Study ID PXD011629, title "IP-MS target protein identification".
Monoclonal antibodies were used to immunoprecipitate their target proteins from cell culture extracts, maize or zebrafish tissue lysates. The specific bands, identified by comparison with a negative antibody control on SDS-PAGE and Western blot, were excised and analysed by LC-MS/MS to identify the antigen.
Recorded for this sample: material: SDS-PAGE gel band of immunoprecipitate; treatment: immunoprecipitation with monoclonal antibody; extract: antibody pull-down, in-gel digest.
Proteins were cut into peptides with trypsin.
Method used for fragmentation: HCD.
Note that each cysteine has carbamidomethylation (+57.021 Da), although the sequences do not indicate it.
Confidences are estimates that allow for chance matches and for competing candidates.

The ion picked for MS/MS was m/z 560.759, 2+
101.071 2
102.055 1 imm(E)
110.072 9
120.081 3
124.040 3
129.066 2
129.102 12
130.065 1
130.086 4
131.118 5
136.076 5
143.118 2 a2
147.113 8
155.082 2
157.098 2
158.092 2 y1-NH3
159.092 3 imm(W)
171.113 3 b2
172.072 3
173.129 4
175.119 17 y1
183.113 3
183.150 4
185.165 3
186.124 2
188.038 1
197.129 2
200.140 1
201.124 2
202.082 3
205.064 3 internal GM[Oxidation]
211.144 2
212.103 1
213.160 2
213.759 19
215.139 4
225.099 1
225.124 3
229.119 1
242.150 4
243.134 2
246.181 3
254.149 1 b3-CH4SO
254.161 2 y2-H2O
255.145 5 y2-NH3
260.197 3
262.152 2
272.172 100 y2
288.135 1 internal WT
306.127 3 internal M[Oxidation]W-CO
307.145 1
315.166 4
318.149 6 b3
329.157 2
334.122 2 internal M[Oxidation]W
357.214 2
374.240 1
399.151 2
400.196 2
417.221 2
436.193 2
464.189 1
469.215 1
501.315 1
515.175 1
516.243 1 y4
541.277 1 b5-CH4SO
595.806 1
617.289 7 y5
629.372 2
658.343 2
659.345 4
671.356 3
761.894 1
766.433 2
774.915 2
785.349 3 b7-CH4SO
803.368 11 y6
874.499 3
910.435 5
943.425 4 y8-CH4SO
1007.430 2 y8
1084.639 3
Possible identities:
- LGM[Oxidation]WTEDPR 99%
Mods: oxidation on M3
Theoretical neutral mass: 1119.5019 Da
Matched intensity: 50%
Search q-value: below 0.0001
From protein: Methylenetetrahydrofolate reductase (NADPH) (MTHFR, P42898)
Position in protein: 336-344
Neutral mass: 1119.503 Da
Order not fixed by the main ion series: E6-D7